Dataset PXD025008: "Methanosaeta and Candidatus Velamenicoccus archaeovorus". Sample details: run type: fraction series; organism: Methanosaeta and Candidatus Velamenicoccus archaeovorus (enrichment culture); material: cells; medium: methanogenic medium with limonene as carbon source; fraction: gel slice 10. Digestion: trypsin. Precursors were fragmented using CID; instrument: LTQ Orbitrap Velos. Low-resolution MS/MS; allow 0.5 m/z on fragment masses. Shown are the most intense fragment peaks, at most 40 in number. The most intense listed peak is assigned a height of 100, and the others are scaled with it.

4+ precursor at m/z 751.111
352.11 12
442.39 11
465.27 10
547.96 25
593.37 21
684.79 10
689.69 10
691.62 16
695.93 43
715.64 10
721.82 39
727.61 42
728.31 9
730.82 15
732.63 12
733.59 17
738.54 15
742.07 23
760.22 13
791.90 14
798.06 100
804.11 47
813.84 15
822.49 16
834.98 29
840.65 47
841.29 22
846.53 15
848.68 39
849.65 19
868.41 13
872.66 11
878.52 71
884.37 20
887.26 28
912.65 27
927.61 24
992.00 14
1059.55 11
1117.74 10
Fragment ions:
| m/z | ion |
|---|---|
| 742.07 | y13(2+) |
| 848.68 | y16(2+) +GGV |
| 912.65 | y18(2+) +GA |
| 727.61 | y22(3+) |
| 846.53 | y26(3+) |
| 352.11 | b3 +GFM(ox) |
| 465.27 | b4 +I |
| 593.37 | b5 +Q |
| 822.49 | b8 +GGD |
| 804.11 | b18(2+) |
| 1059.55 | b11-H2O |
| 884.37 | y27(3+) or y17(2+) |
Best candidate: GFM(ox)IQGGDPTGTGAGGVSIFGKPFEDEVSK (prob. 0.90)
Mods: oxidation on M3
Chemical formula: C132H201N33O45S
Calculated monoisotopic mass: 3000.4175 Da
Bonds covered: 8 of 29
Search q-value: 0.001
Measured neutral mass: 3000.415 Da
Order taken from the database: G1-M3, G6-D8, P9-T12, G13-A14, G15-V17, I19-K30